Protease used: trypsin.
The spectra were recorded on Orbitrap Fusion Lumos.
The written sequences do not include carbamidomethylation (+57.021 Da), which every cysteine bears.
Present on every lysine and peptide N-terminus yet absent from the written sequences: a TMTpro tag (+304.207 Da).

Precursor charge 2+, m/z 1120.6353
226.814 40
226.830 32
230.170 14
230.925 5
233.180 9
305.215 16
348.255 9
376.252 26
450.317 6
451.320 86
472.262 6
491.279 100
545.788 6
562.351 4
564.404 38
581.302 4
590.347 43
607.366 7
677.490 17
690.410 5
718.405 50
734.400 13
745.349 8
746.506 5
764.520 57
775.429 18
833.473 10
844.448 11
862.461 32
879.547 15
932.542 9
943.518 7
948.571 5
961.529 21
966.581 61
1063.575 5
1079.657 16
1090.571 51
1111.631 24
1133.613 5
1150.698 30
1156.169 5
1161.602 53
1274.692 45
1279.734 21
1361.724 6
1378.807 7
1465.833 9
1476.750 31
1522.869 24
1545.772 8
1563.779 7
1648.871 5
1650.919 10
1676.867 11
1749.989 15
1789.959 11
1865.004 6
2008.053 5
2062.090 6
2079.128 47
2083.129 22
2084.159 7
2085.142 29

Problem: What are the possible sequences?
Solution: ADVQGSVEAISDSLLK
Reliability: 99%
Competing matches: none

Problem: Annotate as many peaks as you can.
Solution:
305.215: whole tag
348.255: a1
376.252: b1
451.320: y1
491.279: b2
562.351: a3
564.404: y2
590.347: b3
677.490: y3
690.410: a4
718.405: b4
746.506: y4-H2O
764.520: y4
775.429: b5
844.448: b6-H2O
862.461: b6
879.547: y5
943.518: b7-H2O
948.571: y6-H2O
961.529: b7
966.581: y6
1079.657: y7
1090.571: b8
1111.631: parent-H2O++
1133.613: a9
1150.698: y8
1161.602: b9
1274.692: b10
1279.734: y9
1361.724: b11
1378.807: y10
1465.833: y11
1476.750: b12
1522.869: y12
1545.772: b13-H2O
1563.779: b13
1648.871: a14
1650.919: y13
1676.867: b14
1749.989: y14
1789.959: b15
1865.004: y15

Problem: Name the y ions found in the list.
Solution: y1, y2, y3, y4, y5, y6, y7, y8, y9, y10, y11, y12, y13, y14 and y15.

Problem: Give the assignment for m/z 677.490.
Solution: m/z 677.490 corresponds to y3, i.e. the last 3 residues (LLK), charge 1+.